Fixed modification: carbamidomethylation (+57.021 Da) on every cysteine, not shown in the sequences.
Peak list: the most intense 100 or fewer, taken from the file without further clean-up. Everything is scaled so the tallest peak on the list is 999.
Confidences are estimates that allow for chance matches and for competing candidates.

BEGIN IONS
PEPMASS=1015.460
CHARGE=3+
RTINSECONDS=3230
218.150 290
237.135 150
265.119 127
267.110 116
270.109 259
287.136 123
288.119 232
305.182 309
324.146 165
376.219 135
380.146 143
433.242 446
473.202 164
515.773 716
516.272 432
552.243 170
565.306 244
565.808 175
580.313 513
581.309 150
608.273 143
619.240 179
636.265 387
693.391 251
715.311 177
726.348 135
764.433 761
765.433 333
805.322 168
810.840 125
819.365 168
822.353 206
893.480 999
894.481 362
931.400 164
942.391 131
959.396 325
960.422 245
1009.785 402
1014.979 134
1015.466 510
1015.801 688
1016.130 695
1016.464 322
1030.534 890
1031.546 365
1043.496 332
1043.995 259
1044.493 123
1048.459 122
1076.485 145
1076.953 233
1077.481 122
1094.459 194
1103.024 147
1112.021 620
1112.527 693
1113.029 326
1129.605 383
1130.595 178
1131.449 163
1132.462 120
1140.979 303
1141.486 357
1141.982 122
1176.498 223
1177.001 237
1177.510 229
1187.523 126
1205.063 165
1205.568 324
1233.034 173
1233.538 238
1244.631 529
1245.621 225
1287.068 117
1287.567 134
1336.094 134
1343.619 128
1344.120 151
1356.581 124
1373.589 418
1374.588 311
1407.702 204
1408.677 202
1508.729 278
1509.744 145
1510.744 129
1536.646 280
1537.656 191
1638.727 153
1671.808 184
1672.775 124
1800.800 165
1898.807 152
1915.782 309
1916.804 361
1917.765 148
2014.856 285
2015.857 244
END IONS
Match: ADTANYWHGDLEYTYDVHEALFGASAK, almost certain
Modified residues: none; Formula: C138H190N34O45; Calculated mass: 3043.3624 Da; Backbone bonds with an ion: 21 of 26; Source protein: NADP-dependent oxidoreductase domain-containing protein (FUG_LOCUS35082, A0A2H3FKB5); Organism: Gibberella zeae; Order not shown by the fragments: A1-T3, G9-D10, L11-E12, A26-K27
Ions assigned:
m/z 218.15: y2
m/z 305.18: y3
m/z 376.22: y4
m/z 433.24: y5
m/z 580.31: y6
m/z 693.39: y7
m/z 764.43: y8
m/z 893.48: y9
m/z 1030.53: y10
m/z 515.77: y10^2+
m/z 1129.61: y11
m/z 565.31: y11^2+
m/z 1244.63: y12
m/z 1407.70: y13
m/z 1508.73: y14
m/z 1671.81: y15
m/z 1043.50: y19^2+
m/z 1112.02: y20^2+
m/z 1205.06: y21^2+
m/z 1343.62: y23^2+
m/z 288.12: b3
m/z 473.20: b5
m/z 636.27: b6
m/z 822.35: b7
m/z 959.40: b8
m/z 1131.45: b10
m/z 1373.59: b12
m/z 1536.65: b13
m/z 1915.78: b16
m/z 2014.86: b17
m/z 1140.98: b19^2+
m/z 1176.50: b20^2+
m/z 1233.03: b21^2+
m/z 1103.02: y20-H2O^2+
m/z 270.11: b3-H2O
m/z 619.24: b6-NH3
m/z 805.32: b7-NH3
m/z 810.84: b14-NH3^2+
m/z 608.27: a6
m/z 1009.79: parent-NH3^3+
m/z 1015.47: parent^3+
m/z 237.14: int(VH)
m/z 265.12: int(YT)
m/z 267.11: int(HE)
m/z 287.14: int(TAN)
m/z 324.15: int(WH)
m/z 380.15: int(TYD)
m/z 516.27: y10^2+ isotope
m/z 565.81: y11^2+ isotope
m/z 765.43: y8 isotope
m/z 894.48: y9 isotope
m/z 1015.80: parent^3+ isotope
m/z 1016.13: parent^3+ 2nd isotope
m/z 1016.46: parent^3+ 3rd isotope
m/z 1031.55: y10 isotope
m/z 1044.00: y19^2+ isotope
m/z 1044.49: y19^2+ 2nd isotope
m/z 1112.53: y20^2+ isotope
m/z 1113.03: y20^2+ 2nd isotope
m/z 1132.46: b10 isotope
m/z 1141.49: b19^2+ isotope
m/z 1141.98: b19^2+ 2nd isotope
m/z 1177.00: b20^2+ isotope
m/z 1177.51: b20^2+ 2nd isotope
m/z 1205.57: y21^2+ isotope
m/z 1233.54: b21^2+ isotope
m/z 1344.12: y23^2+ isotope
m/z 1374.59: b12 isotope
m/z 1509.74: y14 isotope
m/z 1510.74: y14 2nd isotope
m/z 1537.66: b13 isotope
m/z 2015.86: b17 isotope

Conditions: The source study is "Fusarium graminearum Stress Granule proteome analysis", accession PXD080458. Species: Fusarium graminearum. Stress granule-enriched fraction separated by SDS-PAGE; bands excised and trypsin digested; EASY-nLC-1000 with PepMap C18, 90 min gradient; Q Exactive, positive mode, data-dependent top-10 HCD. The sample: extract: stress granule-enriched fraction. Digested with trypsin. The peptides were measured on Q Exactive.